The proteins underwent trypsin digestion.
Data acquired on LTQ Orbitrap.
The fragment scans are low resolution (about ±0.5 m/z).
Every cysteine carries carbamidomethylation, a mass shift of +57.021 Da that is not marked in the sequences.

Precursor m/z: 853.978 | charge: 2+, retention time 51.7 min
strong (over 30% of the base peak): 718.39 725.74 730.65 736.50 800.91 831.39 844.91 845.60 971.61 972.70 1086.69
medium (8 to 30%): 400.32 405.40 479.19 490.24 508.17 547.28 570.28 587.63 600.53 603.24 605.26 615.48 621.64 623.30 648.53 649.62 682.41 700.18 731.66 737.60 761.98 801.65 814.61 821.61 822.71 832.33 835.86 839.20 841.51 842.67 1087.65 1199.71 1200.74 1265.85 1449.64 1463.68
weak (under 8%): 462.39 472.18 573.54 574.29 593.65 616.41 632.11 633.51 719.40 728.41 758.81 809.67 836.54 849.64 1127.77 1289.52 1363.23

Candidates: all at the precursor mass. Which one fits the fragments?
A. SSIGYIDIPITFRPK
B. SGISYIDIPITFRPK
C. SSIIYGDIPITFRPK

SGISYIDIPITFRPK, option B. Compare the matched b and y ions: 13 for A, 15 for B and 9 for C.

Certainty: very high, 99%
Fragment ions: 400.32 y3, 490.24 b5-H2O, 508.17 b5, 547.28 y4, 600.53 y10^2, 603.24 b6-H2O, 648.53 y5, 649.62 y5 isotope, 718.39 b7-H2O, 719.40 b7-H2O isotope, 725.74 y12^2, 736.50 b7, 737.60 b7 isotope, 801.65 y14-H2O^2, 831.39 b8-H2O, 832.33 b8-H2O isotope, 841.51 y7-NH3, 842.67 y7-NH3 isotope, 844.91 precursor-H2O^2, 849.64 b8, 971.61 y8, 972.70 y8 isotope, 1086.69 y9, 1087.65 y9 isotope, 1199.71 y10, 1200.74 y10 isotope, 1289.52 b12-H2O, 1449.64 y12, 1463.68 b13